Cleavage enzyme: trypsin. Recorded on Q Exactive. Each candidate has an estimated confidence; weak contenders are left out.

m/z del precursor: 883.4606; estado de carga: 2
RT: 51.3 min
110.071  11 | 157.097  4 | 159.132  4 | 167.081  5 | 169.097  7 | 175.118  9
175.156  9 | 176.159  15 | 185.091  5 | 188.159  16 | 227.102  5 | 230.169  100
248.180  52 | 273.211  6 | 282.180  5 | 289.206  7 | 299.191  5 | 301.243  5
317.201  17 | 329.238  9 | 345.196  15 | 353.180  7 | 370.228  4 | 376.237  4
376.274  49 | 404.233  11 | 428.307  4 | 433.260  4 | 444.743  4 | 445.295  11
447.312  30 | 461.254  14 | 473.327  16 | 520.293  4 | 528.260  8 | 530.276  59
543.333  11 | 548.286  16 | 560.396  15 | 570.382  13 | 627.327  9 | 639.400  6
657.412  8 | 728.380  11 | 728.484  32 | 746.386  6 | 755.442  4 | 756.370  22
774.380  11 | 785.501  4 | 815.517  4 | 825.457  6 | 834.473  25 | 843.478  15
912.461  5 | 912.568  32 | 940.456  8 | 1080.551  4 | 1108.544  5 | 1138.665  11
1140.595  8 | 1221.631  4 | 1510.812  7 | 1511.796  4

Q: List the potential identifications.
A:
1. [+229.1629]-SSGS[+79.9663]PEPSPAIAK[+229.1629], 0.99

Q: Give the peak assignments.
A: int. PS-28 (157.097) | int. PS-18 (167.081) | int. PA (169.097) | int. PS (185.091) | int. PE (227.102) | whole tag (230.169) | int. PAI (282.180) | a1 (289.206) | b1 (317.201) | int. PSPA (353.180) | a2 (376.237) | y1 (376.274) | b2 (404.233) | a3 (433.260) | y2 (447.312) | b3 (461.254) | b4-98 (530.276) | y3 (560.396) | b5-98 (627.327) | y5 (728.484) | b6-98 (756.370) | y6 (815.517) | precursor-98(2+) (834.473) | y7 (912.568) | b8-98 (940.456) | b10-98 (1108.544) | y9 (1138.665) | b11-98 (1221.631)